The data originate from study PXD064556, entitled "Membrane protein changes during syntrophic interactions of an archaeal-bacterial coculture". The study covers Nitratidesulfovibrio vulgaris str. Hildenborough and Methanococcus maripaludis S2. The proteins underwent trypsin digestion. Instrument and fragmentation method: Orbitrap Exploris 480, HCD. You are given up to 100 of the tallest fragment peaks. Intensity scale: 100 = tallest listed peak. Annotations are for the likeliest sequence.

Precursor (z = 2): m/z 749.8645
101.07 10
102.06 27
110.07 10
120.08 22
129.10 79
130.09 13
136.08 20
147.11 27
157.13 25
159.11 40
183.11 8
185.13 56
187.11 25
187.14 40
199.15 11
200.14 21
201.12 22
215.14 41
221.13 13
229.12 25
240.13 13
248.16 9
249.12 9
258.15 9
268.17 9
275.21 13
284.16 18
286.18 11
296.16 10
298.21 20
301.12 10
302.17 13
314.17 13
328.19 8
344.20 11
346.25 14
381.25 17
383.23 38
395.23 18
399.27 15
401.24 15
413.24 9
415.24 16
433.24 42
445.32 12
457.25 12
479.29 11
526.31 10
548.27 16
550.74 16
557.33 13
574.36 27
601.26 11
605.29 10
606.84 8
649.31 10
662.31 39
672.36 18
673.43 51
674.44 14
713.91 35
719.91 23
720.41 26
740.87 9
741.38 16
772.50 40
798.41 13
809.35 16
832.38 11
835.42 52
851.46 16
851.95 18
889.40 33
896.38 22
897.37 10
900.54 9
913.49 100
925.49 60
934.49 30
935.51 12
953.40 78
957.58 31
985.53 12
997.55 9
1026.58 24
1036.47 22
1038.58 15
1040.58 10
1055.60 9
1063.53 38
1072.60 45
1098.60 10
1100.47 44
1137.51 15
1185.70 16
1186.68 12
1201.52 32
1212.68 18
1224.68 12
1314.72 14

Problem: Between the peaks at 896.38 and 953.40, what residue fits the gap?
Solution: The residue matching the gap of 57.02 is glycine (G), residue mass 57.02.

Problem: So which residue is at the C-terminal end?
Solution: Lysine (K).

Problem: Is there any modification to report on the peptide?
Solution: Yes, the peptide has oxidation on M8 and deamidation on N11.

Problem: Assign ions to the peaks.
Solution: 120.08 is imm. F, 129.10 is y1-H2O+, 130.09 is y1-NH3+, 147.11 is y1+, 157.13 is a2+, 185.13 is b2+, 248.16 is y2+, 268.17 is int. ALT-H2O, 286.18 is int. ALT, 298.21 is b3+, 301.12 is int. N[+0.9840]GGA, 302.17 is y3-NH3+, 381.25 is b4-H2O+, 399.27 is b4+, 415.24 is y5-H2O+, 433.24 is y5+, 548.27 is y6+, 550.74 is y12++, 601.26 is y13++, 605.29 is y7+, 662.31 is y8+, 672.36 is b7-H2O+, 809.35 is y9+, 832.38 is y10-CH4SO+, 889.40 is y11-CH4SO+, 896.38 is y10+, 953.40 is y11+, 1036.47 is y12-CH4SO+, 1100.47 is y12+, 1201.52 is y13+

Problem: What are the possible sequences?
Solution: LALTFGSM[+15.9949]GGN[+0.9840]GGATK, probability 99%

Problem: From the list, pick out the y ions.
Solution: y1, y2, y5, y6, y7, y8, y9, y10, y11, y12 and y13.

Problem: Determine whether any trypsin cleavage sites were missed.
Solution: None present.